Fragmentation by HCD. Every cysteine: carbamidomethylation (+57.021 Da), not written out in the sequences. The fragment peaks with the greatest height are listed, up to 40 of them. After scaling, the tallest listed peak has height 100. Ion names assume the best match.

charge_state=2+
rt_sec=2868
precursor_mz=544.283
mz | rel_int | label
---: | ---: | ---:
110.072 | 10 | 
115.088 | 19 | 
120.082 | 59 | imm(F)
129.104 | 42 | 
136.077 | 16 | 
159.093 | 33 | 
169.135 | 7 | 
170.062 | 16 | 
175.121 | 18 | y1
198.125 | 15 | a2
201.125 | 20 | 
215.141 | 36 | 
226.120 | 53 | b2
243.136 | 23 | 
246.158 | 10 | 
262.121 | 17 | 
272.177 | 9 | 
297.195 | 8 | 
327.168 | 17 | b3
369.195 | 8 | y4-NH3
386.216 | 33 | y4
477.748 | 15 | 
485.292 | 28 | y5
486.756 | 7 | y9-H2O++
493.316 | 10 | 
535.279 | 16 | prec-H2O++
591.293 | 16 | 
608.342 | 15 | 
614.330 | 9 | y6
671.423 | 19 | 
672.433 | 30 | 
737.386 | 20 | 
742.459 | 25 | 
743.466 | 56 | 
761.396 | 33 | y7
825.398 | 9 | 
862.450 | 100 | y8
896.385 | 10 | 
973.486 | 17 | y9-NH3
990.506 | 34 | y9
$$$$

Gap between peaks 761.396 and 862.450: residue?
Difference 101.054, in line with threonine (T) (residue mass 101.048).

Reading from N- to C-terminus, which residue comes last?
R = arginine.

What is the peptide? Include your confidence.
1. PQTFEVGPGR | confident, 99%

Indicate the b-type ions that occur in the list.
b2 and b3.

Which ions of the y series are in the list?
y1, y4, y5, y6, y7, y8 and y9.

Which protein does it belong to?
Malonyl-CoA-acyl carrier protein transacylase, mitochondrial (MCAT, Q8IVS2), residues 343 to 352.

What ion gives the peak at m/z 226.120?
That's b2 at m/z 226.120, in other words the first 2 residues (PQ), charge 1+.